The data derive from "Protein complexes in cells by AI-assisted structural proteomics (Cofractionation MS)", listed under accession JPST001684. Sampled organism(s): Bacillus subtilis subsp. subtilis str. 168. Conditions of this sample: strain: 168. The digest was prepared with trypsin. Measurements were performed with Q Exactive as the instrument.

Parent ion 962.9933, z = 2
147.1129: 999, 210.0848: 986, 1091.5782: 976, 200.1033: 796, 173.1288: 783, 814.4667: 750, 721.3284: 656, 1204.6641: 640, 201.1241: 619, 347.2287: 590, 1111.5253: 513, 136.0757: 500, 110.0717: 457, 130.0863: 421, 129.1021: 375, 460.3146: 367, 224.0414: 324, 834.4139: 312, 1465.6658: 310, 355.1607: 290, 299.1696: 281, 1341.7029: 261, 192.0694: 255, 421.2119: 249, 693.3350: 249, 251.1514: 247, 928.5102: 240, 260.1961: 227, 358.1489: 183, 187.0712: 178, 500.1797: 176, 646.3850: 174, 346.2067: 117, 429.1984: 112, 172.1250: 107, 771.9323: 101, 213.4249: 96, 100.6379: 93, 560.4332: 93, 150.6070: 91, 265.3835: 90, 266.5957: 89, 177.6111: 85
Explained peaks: 147.1129 = y1, 260.1961 = y2, 347.2287 = y3, 460.3146 = y4, 646.3850 = y6, 814.4667 = y8, 928.5102 = y9, 1091.5782 = y10, 1204.6641 = y11, 1341.7029 = y12, 201.1241 = b2, 421.2119 = b4, 721.3284 = b6, 834.4139 = b7, 1111.5253 = b9, 1465.6658 = b13, 129.1021 = y1-H2O, 130.0863 = y1-NH3, 173.1288 = a2, 693.3350 = a6, 187.0712 = int. GE, 251.1514 = int. HI, 355.1607 = int. PAGE, 358.1489 = int. GYH, 110.0717 = immonium H, 136.0757 = immonium Y
Peptide: TVYGYHIYNPAGELSIK (99%)
PTMs: none | Monoisotopic mass: 1923.9731 Da | Precursor error: -0.5 ppm | Bonds covered: 12 of 16 | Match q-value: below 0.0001 | Protein: Putative acyl-CoA thioesterase YneP (yneP, Q45061) | Protein positions: 88-104 | Taxon: Bacillus subtilis | Precursor neutral mass: 1923.972 Da